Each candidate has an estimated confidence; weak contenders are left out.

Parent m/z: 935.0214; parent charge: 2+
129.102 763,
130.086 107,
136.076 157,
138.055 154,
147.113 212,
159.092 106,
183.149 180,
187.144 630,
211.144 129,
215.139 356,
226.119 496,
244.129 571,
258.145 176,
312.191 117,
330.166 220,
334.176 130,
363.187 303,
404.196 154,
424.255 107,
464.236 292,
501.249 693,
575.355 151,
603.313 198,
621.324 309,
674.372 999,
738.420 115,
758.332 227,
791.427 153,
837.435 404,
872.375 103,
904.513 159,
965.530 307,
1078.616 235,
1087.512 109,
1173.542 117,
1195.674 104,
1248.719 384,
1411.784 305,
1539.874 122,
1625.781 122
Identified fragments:
ion	m/z
y1	147.113
y3	363.187
y4	464.236
y6	674.372
y7	837.435
y8	965.530
y9	1078.616
y11	1248.719
y12	1411.784
y13	1539.874
b2	215.139
b3	330.166
b5	621.324
b7	791.427
b8	904.513
b10	1195.674
y1-H2O	129.102
y1-NH3	130.086
y2-H2O	258.145
b5-H2O	603.313
a2	187.144
int PL-CO	183.149
int PL	211.144
int DK	244.129
int PLT	312.191
int YGL	334.176
Y immonium	136.076
Call: TLDKYGLIKYPLTSEK, confident, 99%
Mods: none
Formula: C87H141N19O26
Monoisotopic mass: 1868.0295 Da
Matched intensity: 75%
Source protein: 60S ribosomal protein L23 (PF3D7_1323400, Q8IE82)
Protein positions: 104-119
Protein's organism: Plasmodium falciparum
Precursor neutral mass: 1868.028 Da
Residues the ladder does not order: T1-L2, G6-L7, P11-L12, S14-E15
Looks chimeric with: LEPSGPISTINPC(cam)PPC(cam)K, 2+, precursor 933.96. Ions: y3 404.196, y4 501.249, y6 758.332, y7 872.375, y10 1173.542

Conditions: Taxonomy: Plasmodium falciparum 3D7. Enzyme: trypsin. The data come from Q Exactive.